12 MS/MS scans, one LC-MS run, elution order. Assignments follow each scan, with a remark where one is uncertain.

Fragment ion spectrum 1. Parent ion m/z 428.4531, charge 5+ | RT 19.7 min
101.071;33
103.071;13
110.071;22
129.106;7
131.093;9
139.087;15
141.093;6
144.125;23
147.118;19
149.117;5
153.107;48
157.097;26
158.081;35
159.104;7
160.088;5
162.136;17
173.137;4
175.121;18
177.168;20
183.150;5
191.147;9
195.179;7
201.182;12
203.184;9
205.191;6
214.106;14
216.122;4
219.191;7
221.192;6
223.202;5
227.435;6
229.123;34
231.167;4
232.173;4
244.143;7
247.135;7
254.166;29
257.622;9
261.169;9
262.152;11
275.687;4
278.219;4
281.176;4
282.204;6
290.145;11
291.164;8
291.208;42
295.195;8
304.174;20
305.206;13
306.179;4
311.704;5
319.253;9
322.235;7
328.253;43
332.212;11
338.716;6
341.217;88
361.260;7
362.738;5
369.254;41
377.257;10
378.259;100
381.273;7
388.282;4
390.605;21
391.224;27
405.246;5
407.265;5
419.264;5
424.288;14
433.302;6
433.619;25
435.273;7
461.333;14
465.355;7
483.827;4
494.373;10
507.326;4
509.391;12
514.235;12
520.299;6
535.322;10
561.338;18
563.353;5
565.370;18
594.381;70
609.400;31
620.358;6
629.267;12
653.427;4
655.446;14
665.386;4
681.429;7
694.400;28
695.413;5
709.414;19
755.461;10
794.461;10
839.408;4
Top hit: [iTRAQ8plex]-K[iTRAQ8plex]K[iTRAQ8plex]EPLDSHDR as its M+1 isotope
Certainty: medium
Marked peaks:
110.071 → imm. H
175.121 → y1
214.106 → y3^2
257.622 → y4^2
290.145 → y2
369.254 → b1^2
390.605 → b2^3
433.619 → b3^3
514.235 → y4
629.267 → y5
839.408 → y7

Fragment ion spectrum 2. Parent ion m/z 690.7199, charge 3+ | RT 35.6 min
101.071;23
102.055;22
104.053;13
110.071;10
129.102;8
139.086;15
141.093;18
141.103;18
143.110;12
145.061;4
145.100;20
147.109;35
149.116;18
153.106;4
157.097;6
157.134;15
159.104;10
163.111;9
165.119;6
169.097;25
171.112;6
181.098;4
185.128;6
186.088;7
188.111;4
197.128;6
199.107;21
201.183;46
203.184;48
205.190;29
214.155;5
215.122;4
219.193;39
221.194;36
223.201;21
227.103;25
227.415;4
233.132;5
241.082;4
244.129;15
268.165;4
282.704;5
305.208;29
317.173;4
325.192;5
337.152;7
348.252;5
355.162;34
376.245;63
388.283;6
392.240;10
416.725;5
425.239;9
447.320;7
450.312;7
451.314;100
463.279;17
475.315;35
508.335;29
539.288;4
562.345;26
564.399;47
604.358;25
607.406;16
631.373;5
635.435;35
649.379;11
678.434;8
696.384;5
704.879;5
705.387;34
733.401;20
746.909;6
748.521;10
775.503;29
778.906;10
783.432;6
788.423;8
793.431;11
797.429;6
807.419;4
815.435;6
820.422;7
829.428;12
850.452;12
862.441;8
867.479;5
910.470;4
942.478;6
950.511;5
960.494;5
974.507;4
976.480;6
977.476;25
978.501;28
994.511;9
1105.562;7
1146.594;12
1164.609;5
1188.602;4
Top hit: [iTRAQ8plex]-SAVSGSGQVSMPAVGK[iTRAQ8plex]
Certainty: high
Theoretical neutral mass: 2069.1400 Da
Marked peaks:
101.071 → imm. Q
104.053 → imm. M
244.129 → int. VSG
268.165 → int. PAV
305.208 → tag ion
392.240 → b1
451.314 → y1
463.279 → b2
508.335 → y2
562.345 → b3
607.406 → y3
631.373 → b4-18
649.379 → b4
678.434 → y4
775.503 → y5
793.431 → b6
850.452 → b7
950.511 → a8
960.494 → b8-18
978.501 → b8
1146.594 → b10-18
1164.609 → b10

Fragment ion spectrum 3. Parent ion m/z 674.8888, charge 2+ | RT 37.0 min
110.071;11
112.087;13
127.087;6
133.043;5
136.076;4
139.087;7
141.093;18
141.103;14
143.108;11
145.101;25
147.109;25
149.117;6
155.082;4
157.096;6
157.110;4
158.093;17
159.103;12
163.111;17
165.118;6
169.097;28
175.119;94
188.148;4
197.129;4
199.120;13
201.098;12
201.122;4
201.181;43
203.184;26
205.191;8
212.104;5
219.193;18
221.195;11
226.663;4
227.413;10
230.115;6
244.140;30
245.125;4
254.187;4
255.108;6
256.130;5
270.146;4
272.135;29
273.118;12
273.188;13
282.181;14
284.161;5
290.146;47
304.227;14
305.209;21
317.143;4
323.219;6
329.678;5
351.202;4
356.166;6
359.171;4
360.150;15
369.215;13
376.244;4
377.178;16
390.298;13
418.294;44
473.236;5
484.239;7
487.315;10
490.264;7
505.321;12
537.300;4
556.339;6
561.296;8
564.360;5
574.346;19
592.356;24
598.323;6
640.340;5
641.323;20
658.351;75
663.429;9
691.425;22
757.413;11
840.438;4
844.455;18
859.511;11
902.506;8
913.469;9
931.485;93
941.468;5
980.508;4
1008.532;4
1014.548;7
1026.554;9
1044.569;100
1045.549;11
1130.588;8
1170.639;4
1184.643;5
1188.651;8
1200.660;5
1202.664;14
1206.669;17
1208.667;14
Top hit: [iTRAQ8plex]-ISSVPAISN[Deamidated]R
Certainty: high
Theoretical neutral mass: 1347.7665 Da
Species: Capra hircus
Marked peaks:
112.087 → imm. R-17
141.103 → int. PA-28
158.093 → y1-17
169.097 → int. PA
175.119 → y1
197.129 → int. VP
201.122 → int. IS
272.135 → y2-18
273.118 → y2-17
282.181 → int. PAI
284.161 → int. SVP
290.146 → y2
305.209 → tag ion
329.678 → y6^2
359.171 → y3-18
360.150 → y3-17
369.215 → int. PAIS
377.178 → y3
390.298 → a1
418.294 → b1
473.236 → y4-17
484.239 → int. PAISN[Deamidated]
487.315 → b2-18
490.264 → y4
505.321 → b2
561.296 → y5
564.360 → a3
574.346 → b3-18
592.356 → b3
640.340 → y6-18
641.323 → y6-17
658.351 → y6
663.429 → a4
691.425 → b4
757.413 → y7
844.455 → y8
859.511 → b6
913.469 → y9-18
931.485 → y9

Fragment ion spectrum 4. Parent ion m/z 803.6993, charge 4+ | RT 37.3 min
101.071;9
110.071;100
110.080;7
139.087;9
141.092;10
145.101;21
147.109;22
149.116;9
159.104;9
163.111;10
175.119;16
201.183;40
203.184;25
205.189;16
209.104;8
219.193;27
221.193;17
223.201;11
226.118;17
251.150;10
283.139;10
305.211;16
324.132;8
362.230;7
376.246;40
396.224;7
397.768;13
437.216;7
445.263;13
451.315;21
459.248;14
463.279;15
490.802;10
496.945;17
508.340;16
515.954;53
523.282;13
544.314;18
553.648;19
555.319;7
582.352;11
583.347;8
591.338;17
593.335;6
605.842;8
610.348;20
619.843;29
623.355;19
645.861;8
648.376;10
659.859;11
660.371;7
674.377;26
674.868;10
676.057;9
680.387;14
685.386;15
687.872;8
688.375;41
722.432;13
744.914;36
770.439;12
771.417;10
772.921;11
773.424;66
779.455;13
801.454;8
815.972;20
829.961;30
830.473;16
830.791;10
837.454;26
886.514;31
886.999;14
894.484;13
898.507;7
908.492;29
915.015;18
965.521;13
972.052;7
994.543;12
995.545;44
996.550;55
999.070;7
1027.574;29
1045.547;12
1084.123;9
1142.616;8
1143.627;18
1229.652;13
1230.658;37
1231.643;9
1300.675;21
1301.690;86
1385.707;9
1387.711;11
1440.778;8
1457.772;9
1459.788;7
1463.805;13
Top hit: [iTRAQ8plex]-K[iTRAQ8plex]GE[Carbamidomethyl]EEHLGILGPQLHADVGDK[iTRAQ8plex]
Certainty: medium
Runners-up: [iTRAQ8plex]-K[iTRAQ8plex]GEE[Carbamidomethyl]EHLGILGPQLHADVGDK[iTRAQ8plex] (very low)
Same sequence; the site is what is uncertain.
Marked peaks for the first candidate:
101.071 → imm. Q
110.071 → imm. H
209.104 → int. HA
226.118 → int. PQ
251.150 → int. HL
283.139 → int. GPQ
305.211 → tag ion
324.132 → int. HAD
396.224 → int. LGPQ
397.768 → b2^2
451.315 → y1
459.248 → b6^3
490.802 → b3^2
496.945 → b7^3
515.954 → b8^3
523.282 → y7^2
553.648 → b9^3
555.319 → b4^2
591.338 → b10^3
610.348 → b11^3
619.843 → b5^2
623.355 → y3
685.386 → b13^3
688.375 → b6^2
722.432 → y4
744.914 → b7^2
773.424 → b8^2
829.961 → b9^2
830.791 → b17^3
837.454 → y5
886.514 → b10^2
908.492 → y6
915.015 → b11^2
1027.574 → b13^2
1045.547 → y7
1084.123 → b14^2
1143.627 → b15-18^2
1440.778 → y11

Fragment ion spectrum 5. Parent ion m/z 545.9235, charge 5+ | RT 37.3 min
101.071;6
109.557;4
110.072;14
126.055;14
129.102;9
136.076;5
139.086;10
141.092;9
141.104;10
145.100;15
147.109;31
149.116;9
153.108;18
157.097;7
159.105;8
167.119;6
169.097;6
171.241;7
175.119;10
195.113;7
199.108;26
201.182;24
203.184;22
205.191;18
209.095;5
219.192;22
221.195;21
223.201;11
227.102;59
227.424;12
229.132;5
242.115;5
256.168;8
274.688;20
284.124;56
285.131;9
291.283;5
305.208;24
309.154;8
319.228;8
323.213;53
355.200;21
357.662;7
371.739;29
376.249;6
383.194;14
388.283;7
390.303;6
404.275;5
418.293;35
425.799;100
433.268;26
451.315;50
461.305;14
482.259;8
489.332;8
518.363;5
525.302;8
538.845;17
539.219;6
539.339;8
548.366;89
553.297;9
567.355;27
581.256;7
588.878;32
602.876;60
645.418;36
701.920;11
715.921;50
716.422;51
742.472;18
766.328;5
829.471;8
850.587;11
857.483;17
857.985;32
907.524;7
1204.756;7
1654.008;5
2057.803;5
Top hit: [iTRAQ8plex]-LK[iTRAQ8plex]PEGAPEPEGVVAPPPK[iTRAQ8plex] as its M+1 isotope
Certainty: high
Theoretical neutral mass: 2723.5990 Da
Marked peaks:
129.102 → int. GV-28
157.097 → int. GV
169.097 → int. AP
195.113 → int. PP
199.108 → int. PE-28
227.102 → int. PE
274.688 → y2^2
284.124 → int. PEG
305.208 → tag ion
323.213 → y3^2
371.739 → y4^2
390.303 → a1
418.293 → b1
425.799 → b2^2
451.315 → y1
482.259 → int. PEGVV
538.845 → b4^2
548.366 → y2
553.297 → int. PEGVVA
567.355 → b5^2
581.256 → int. PEGAPE
602.876 → b6^2
645.418 → y3
715.921 → b8^2
716.422 → int. K[iTRAQ8plex]PEG
742.472 → y4
850.587 → b2
857.483 → b11^2
857.985 → b11^2 M+1

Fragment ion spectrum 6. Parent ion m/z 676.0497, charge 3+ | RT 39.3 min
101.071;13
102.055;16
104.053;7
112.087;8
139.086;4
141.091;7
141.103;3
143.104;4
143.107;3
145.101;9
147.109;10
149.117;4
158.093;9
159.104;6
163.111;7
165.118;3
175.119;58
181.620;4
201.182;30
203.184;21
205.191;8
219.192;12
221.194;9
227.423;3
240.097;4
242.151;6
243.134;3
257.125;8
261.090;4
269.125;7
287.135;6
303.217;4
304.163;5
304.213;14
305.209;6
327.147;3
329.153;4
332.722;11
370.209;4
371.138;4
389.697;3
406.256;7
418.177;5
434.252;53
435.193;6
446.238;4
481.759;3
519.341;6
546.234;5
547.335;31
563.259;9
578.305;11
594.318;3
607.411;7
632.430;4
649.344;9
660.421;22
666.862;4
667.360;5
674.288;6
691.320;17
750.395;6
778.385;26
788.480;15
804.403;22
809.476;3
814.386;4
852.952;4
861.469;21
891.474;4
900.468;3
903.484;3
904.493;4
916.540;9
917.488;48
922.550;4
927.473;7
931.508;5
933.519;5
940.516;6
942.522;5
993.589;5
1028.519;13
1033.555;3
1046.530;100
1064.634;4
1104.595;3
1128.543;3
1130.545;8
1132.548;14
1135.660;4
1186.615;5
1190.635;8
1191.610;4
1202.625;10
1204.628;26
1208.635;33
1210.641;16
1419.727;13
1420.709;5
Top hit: [iTRAQ8plex]-SE[Carbamidomethyl]AELAAALSDK[iTRAQ8plex]R
Certainty: medium
Marked peaks:
102.055 → imm. E
112.087 → imm. R-17
158.093 → y1-17
175.119 → y1
304.213 → y2^2
578.305 → b2
607.411 → y2
649.344 → b3
750.395 → a4
778.385 → b4
809.476 → y4
891.474 → b5
922.550 → y5
993.589 → y6
1033.555 → b7
1064.634 → y7
1104.595 → b8
1135.660 → y8
1419.727 → b11

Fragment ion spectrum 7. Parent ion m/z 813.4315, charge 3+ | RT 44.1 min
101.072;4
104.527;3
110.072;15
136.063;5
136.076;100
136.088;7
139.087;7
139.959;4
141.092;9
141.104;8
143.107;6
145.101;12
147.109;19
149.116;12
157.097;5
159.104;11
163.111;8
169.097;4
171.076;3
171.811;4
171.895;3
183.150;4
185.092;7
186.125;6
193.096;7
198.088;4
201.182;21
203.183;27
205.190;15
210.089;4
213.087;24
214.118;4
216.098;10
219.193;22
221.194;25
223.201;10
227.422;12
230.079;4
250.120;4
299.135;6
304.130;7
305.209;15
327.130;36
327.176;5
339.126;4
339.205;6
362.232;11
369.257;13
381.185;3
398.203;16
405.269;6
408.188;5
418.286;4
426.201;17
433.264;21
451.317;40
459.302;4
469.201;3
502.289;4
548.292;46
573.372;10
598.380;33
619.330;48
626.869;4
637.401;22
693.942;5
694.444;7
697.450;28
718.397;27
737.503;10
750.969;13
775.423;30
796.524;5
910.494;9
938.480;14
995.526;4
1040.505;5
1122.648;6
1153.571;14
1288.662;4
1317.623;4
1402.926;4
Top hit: [iTRAQ8plex]-GAN[Deamidated]AVGYTNYPDNVVFK[iTRAQ8plex]
Certainty: high
Theoretical neutral mass: 2437.2739 Da
Species: Capra hircus
Marked peaks:
136.076 → imm. Y
157.097 → int. VG
185.092 → int. PD-28
198.088 → int. TN-18
213.087 → int. PD
214.118 → int. NV
216.098 → int. TN
305.209 → tag ion
327.130 → int. PDN
362.232 → b1
405.269 → a2
433.264 → b2
451.317 → y1
548.292 → b3
598.380 → y2
619.330 → b4
697.450 → y3
718.397 → b5
775.423 → b6
796.524 → y4
938.480 → b7
1122.648 → y7
1153.571 → b9

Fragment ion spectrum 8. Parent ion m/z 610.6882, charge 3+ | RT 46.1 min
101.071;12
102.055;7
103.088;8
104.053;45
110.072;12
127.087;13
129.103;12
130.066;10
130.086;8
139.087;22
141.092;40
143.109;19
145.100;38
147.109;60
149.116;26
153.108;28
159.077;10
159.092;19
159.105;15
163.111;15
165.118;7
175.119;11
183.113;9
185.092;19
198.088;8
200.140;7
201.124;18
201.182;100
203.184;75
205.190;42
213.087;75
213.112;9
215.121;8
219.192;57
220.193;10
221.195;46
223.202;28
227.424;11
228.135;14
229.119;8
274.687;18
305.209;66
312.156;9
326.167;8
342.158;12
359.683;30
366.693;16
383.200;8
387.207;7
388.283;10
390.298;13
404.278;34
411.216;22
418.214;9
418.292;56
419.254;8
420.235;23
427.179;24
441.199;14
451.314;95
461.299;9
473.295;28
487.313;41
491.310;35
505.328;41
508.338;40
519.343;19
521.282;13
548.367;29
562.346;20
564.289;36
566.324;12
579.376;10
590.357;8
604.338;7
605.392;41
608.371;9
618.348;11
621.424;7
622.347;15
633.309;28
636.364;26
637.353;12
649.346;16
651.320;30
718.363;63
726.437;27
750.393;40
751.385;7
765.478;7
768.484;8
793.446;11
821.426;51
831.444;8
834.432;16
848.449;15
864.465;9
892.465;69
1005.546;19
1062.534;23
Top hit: [iTRAQ8plex]-SGN[Deamidated]SVAALVFQK[iTRAQ8plex]
Certainty: high
Theoretical neutral mass: 1829.0508 Da
Species: Capra hircus
Marked peaks:
101.071 → imm. Q
305.209 → tag ion
451.314 → y1
505.328 → y6^2
562.346 → y2-17
564.289 → b3
579.376 → y2
633.309 → b4-18
651.320 → b4
726.437 → y3
750.393 → b5
821.426 → b6
864.465 → a7
892.465 → b7
1005.546 → b8

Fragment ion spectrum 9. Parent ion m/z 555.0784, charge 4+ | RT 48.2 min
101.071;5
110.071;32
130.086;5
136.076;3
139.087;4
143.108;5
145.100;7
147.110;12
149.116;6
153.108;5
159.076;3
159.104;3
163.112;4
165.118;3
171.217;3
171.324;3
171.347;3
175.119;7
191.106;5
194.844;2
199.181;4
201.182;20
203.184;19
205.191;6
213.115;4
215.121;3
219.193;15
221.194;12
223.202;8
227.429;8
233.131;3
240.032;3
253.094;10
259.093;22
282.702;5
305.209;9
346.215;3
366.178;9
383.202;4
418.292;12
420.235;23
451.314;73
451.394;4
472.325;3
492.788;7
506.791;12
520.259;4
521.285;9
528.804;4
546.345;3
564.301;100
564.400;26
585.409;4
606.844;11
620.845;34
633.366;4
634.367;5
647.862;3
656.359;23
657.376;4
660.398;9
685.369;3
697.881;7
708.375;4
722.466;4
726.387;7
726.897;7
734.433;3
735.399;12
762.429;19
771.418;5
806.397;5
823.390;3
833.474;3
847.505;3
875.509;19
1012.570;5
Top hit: [iTRAQ8plex]-N[Deamidated]TLQLHDLATGALLK[iTRAQ8plex]
Certainty: high
Theoretical neutral mass: 2216.2990 Da
Marked peaks:
101.071 → imm. Q
110.071 → imm. H
159.076 → int. TG
253.094 → int. HD
282.702 → y2^2
305.209 → tag ion
366.178 → int. LHD
420.235 → b1
451.314 → y1
506.791 → b6^2
521.285 → b2
564.301 → b7^2
564.400 → y2
620.845 → b8^2
634.367 → b3
656.359 → b9^2
697.881 → b10-18^2
726.387 → b11-18^2
726.897 → b11-17^2
734.433 → a4
735.399 → b11^2
762.429 → b4
875.509 → b5
1012.570 → b6

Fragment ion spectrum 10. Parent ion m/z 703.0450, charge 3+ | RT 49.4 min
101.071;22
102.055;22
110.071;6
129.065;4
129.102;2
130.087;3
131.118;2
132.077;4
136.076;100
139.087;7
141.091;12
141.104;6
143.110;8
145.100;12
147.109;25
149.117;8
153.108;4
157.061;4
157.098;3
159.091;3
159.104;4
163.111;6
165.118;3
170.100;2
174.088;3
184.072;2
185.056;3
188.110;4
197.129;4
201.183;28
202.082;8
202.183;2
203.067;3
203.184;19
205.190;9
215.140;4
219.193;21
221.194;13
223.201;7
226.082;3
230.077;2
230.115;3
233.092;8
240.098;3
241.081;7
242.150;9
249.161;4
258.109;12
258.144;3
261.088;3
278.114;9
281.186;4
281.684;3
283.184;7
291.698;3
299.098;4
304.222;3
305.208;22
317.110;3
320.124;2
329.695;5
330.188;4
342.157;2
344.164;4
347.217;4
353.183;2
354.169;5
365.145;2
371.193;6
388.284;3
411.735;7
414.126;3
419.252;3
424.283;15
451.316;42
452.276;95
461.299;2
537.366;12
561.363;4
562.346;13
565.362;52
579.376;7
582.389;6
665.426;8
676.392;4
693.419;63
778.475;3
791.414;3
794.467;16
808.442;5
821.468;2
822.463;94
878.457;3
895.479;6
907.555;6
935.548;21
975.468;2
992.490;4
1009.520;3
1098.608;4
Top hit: [iTRAQ8plex]-FLQEIYNSNN[Deamidated]QK[iTRAQ8plex]
Certainty: medium
Runners-up: [iTRAQ8plex]-FLQEIYNSN[Deamidated]NQK[iTRAQ8plex] (very low)
Same sequence; the site is what is uncertain.
Marked peaks for the first candidate:
101.071 → imm. Q
102.055 → imm. E
136.076 → imm. Y
174.088 → int. NS-28
184.072 → int. NS-18
202.082 → int. NS
230.077 → int. NN[Deamidated]
240.098 → int. QE-18
242.150 → int. LQ
258.109 → int. QE
278.114 → int. YN
299.098 → int. SNN[Deamidated]-18
305.208 → tag ion
317.110 → int. SNN[Deamidated]
365.145 → int. YNS
371.193 → int. LQE
424.283 → a1
451.316 → y1
452.276 → b1
537.366 → a2
561.363 → y2-18
562.346 → y2-17
565.362 → b2
579.376 → y2
665.426 → a3
676.392 → b3-17
693.419 → b3
791.414 → y4-17
794.467 → a4
808.442 → y4
822.463 → b4
895.479 → y5
907.555 → a5
935.548 → b5
992.490 → y6-17
1009.520 → y6
1098.608 → b6

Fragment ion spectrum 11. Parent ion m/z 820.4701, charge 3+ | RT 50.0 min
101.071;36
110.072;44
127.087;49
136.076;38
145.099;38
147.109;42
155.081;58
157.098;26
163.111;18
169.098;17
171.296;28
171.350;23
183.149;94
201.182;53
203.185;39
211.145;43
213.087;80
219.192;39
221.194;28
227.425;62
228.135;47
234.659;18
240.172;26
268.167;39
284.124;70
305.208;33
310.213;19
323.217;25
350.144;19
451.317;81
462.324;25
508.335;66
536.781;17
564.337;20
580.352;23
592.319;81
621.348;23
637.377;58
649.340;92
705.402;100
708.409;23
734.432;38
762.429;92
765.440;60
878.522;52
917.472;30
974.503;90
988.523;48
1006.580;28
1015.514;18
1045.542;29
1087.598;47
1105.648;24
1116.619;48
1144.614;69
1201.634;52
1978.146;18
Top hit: [iTRAQ8plex]-SAELPDAVGPIVQLQE[Carbamidomethyl]K[iTRAQ8plex]
Certainty: medium
Marked peaks:
101.071 → imm. Q
228.135 → int. AVG
268.167 → int. GPI
284.124 → int. PDA
310.213 → int. PIV
451.317 → y1
592.319 → b3
637.377 → y2
705.402 → b4
765.440 → y3
878.522 → y4
917.472 → b6
988.523 → b7
1006.580 → y5
1087.598 → b8
1105.648 → y6
1116.619 → a9
1144.614 → b9

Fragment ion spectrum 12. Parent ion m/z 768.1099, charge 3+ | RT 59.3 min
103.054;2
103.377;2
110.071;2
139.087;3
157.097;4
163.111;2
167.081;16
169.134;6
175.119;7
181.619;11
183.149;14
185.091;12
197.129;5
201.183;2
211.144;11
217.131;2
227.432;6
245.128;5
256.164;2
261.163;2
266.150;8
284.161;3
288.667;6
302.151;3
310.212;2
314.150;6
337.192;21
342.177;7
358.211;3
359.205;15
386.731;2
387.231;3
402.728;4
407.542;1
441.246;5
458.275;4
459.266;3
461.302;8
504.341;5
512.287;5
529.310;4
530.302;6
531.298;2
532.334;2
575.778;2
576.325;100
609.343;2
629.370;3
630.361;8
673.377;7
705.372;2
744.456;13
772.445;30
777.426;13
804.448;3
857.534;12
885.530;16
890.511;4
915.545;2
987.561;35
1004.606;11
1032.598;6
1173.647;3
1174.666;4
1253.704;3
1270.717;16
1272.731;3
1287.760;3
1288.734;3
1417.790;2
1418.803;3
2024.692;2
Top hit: [iTRAQ8plex]-VD[Carbamidomethyl]PVLFPSVPLFTAVPSR
Certainty: low
Marked peaks:
157.097 → int. PS-28
167.081 → int. PS-18
169.134 → int. PV-28
175.119 → y1
183.149 → int. PL-28
185.091 → int. PS
197.129 → int. PV
211.144 → int. PL
245.128 → y2-17
266.150 → int. PSV-18
284.161 → int. PSV
310.212 → int. PVL
342.177 → y3-17
358.211 → int. LFP
359.205 → y3
441.246 → y4-17
458.275 → y4
512.287 → y5-17
529.310 → y5
576.325 → b2
629.370 → int. PLFTAV
630.361 → y6
673.377 → b3
744.456 → a4
772.445 → b4
777.426 → y7
885.530 → b5
890.511 → y8
987.561 → y9
1004.606 → a6
1032.598 → b6
1173.647 → y11
1253.704 → y12-17
1270.717 → y12
1417.790 → y13
1418.803 → y13 M+1

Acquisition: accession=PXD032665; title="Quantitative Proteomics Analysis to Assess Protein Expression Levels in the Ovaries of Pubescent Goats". The sample originates from Capra hircus. The sample: strain: Anhui white goat; material: ovary; itraq mix: prepubertal and pubertal ovaries. Cleavage enzyme: trypsin. Instrument = Q Exactive HF.